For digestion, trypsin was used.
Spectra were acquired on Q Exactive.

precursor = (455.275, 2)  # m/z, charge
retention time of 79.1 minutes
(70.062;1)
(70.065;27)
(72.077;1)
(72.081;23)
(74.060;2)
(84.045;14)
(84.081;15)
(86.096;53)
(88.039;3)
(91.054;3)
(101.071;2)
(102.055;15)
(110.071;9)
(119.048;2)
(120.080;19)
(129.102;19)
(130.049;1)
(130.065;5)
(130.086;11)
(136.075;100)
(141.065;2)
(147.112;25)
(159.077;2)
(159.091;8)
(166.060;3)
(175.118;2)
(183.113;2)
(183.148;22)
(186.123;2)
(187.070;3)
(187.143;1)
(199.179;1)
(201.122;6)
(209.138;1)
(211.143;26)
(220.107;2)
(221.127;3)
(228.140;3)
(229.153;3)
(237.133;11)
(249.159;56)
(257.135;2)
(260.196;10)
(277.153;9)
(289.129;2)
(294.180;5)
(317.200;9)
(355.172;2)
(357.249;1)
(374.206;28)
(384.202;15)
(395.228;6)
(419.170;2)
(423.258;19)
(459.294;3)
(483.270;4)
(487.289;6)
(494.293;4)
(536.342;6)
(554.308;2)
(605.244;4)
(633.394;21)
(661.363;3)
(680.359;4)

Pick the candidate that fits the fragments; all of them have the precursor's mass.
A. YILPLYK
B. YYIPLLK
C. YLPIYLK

Answer C: YLPIYLK.

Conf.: 99%
Peaks accounted for:
mz,ion
147.11,y1
260.20,y2
423.26,y3
536.34,y4
633.39,y5
317.20,y5 2+
277.15,b2
374.21,b3
487.29,b4
129.10,y1-H2O
130.09,y1-NH3
249.16,a2
459.29,a4
183.15,internal-LP-CO
211.14,internal-LP
70.07,imm. P
84.08,imm. K-NH3
86.10,imm. L/I
136.08,imm. Y